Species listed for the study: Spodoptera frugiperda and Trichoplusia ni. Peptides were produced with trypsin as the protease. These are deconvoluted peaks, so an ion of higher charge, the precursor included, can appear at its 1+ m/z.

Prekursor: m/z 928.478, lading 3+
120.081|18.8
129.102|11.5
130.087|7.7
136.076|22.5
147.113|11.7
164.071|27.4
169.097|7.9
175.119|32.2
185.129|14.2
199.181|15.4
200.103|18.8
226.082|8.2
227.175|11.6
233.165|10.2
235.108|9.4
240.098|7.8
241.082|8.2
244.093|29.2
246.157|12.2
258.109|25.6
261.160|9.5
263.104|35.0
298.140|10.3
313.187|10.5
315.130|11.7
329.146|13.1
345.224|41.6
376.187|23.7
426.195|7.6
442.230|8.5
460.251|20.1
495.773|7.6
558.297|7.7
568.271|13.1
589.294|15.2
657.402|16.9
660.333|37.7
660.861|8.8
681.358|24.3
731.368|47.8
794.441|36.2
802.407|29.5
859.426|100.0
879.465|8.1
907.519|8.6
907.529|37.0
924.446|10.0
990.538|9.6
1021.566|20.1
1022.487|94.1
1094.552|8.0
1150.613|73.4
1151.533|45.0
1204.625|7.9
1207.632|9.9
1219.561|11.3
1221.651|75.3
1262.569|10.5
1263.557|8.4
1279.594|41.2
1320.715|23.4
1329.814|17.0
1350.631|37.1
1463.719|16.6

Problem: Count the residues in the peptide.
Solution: Residues: 28.

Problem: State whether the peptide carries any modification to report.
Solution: Negative.

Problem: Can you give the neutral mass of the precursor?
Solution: It comes to 2782.412 Da, via (m/z − 1.00728) × 3.

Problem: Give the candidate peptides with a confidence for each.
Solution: IIGPGGGELINEAVLAQEYGAAAEDVAR (firm)

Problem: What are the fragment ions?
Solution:
136.076 imm(Y)
175.119 y1
185.129 int. LA
199.181 a2
200.103 int. AQ
226.082 int. NE-H2O
227.175 b2
240.098 int. QE-H2O
244.093 int. NE
246.157 y2
258.109 int. QE
313.187 int. LAQ
315.130 int. NEA
329.146 int. AQE
345.224 y3
442.230 int. LAQE
460.251 y4
589.294 y5
660.333 y6
681.358 b8
731.368 y7
794.441 b9
802.407 y8
859.426 y9
907.529 b10
1021.566 b11
1022.487 y10
1150.613 b12
1151.533 y11
1204.625 b13-NH3
1221.651 b13
1262.569 y12-NH3
1279.594 y12
1320.715 b14
1350.631 y13
1463.719 y14

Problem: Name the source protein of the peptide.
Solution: Dihydrolipoyl dehydrogenase (LOC118261980, A0A9R0CTM4, Spodoptera frugiperda), residues 442 to 469; number of other genes with the same peptide: 2.

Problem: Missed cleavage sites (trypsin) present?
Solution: Missed cleavages: none.

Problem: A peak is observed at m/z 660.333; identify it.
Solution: You are looking at y6 at m/z 660.333, which corresponds to the last 6 residues (AEDVAR), charge 1+.

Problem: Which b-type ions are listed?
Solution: b2, b8, b9, b10, b11, b12, b13 and b14.